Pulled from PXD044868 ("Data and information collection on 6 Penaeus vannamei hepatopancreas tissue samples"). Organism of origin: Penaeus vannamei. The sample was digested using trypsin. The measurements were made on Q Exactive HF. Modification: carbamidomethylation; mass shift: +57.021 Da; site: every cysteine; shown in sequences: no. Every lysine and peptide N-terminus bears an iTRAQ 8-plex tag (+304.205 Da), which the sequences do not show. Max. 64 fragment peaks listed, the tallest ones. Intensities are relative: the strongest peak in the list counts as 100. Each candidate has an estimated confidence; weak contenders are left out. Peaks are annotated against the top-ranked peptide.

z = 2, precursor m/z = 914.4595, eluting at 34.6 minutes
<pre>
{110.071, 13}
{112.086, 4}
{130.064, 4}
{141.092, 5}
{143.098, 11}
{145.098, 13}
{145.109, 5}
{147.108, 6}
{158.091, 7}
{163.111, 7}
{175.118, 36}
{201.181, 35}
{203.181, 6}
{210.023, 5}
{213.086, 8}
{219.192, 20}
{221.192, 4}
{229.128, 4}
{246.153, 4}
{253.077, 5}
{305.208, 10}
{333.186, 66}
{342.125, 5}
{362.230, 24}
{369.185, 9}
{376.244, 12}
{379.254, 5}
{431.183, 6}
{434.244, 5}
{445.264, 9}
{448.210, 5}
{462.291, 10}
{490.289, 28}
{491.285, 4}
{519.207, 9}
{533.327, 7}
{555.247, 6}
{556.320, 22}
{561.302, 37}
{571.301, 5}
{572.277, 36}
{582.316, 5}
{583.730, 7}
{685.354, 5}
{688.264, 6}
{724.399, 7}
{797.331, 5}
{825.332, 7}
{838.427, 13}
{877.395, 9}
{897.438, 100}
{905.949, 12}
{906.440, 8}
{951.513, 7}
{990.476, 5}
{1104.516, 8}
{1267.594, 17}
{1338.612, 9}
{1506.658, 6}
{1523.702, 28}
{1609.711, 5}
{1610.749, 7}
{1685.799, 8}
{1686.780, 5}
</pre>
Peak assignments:
175.118,y1
246.153,y2
333.186,y3
448.210,y4
561.302,y5
877.395,y8
990.476,y9
1104.516,y10
1267.594,y11
1338.612,y12
362.230,b1
490.289,b2
724.399,b4
838.427,b5
951.513,b6
158.091,y1-17
229.128,y2-17
431.183,y4-17
462.291,a2
533.327,a3
905.949,precursor-17^2
112.086,imm R-17
305.208,whole tag
Possible identities: {"GQAYNLSNDIDSAR": "99%"}
Modified residues: only the fixed ones
Theoretical neutral mass: 1826.9066 Da
Precursor mass error: -1.2 ppm
Intensity explained: 41%
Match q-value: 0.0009
From protein: Peptidyl-prolyl cis-trans isomerase D (C7M84_005748, A0A3R7PLG0)
Protein positions: 326-339
Organism: Penaeus vannamei
Order not fixed by the main ion series: S7-D9